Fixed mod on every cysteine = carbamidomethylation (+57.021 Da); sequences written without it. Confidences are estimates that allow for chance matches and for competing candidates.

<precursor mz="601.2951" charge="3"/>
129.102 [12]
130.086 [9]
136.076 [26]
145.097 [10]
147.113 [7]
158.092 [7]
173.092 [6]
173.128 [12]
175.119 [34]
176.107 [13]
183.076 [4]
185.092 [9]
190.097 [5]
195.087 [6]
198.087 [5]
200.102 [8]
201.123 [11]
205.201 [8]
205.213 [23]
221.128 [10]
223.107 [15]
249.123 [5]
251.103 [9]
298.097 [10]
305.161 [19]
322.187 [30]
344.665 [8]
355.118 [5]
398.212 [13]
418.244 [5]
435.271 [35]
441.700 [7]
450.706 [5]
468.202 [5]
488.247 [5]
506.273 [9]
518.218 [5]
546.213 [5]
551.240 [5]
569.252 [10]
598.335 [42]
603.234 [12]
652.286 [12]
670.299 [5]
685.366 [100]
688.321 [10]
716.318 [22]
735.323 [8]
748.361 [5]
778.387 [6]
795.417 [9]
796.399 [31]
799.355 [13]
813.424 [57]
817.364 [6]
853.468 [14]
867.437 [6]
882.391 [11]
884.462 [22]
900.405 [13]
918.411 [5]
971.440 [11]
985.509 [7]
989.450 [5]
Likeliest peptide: FTCHGLTTAQSYIFR, confident
Mods: only the fixed ones
Chemical formula: C81H120N22O23S
Protein match: Myomesin-1 (Myom1, Q62234)
Taxon: Mus musculus
Order not fixed by the main ion series: F1-T2, C3-H4
Assigned peaks: {"136.076": "immonium Y", "145.097": "int(TA-CO)", "158.092": "y1-NH3", "173.092": "int(TA)", "175.119": "y1", "195.087": "int(HG)", "200.102": "int(AQ)", "221.128": "a2", "223.107": "int(SY-CO)", "249.123": "b2", "251.103": "int(SY)", "298.097": "int(CH)", "305.161": "y2-NH3", "322.187": "y2", "355.118": "int(CHG)", "398.212": "y6-H2O++", "418.244": "y3-NH3", "435.271": "y3", "450.706": "b8-H2O++", "468.202": "int(CHGL)", "518.218": "a4", "546.213": "b4", "598.335": "y4", "603.234": "b5", "685.366": "y5", "688.321": "a6", "716.318": "b6", "795.417": "y6-H2O", "796.399": "y6-NH3", "799.355": "b7-H2O", "813.424": "y6", "817.364": "b7", "867.437": "y7-NH3", "884.462": "y7", "900.405": "b8-H2O", "918.411": "b8", "971.440": "b9-H2O", "985.509": "y8", "989.450": "b9"}

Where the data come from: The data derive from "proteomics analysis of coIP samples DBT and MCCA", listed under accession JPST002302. Sample species: Mus musculus. Peptides were generated by digestion with trypsin. MS2 spectra: HCD, acquired on Q Exactive.